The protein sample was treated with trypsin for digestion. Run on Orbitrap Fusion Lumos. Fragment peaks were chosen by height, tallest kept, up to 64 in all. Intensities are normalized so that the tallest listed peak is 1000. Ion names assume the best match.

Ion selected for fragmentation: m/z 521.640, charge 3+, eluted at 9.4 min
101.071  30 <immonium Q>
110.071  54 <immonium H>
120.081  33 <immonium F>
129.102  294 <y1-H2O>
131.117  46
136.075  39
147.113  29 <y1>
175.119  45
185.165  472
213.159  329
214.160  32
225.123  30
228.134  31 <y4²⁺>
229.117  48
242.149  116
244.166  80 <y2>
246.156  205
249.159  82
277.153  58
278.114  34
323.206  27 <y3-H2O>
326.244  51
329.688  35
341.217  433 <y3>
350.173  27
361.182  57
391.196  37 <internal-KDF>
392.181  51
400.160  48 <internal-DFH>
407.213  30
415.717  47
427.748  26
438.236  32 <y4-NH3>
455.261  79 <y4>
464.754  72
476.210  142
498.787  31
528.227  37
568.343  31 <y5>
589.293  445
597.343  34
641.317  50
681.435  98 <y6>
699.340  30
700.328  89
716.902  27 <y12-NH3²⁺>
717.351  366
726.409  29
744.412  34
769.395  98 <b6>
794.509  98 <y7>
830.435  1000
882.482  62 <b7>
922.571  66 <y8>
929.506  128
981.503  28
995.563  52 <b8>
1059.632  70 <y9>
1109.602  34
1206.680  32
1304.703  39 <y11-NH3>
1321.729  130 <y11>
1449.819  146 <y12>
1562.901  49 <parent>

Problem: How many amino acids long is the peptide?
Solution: Residue count: 13.

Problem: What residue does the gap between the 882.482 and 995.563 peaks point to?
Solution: Observed difference: 113.081. Matching residue: leucine or isoleucine (L/I). Residue mass: 113.084.

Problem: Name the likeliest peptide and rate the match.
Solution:
* LKDFHQLLLNPPK, 0.99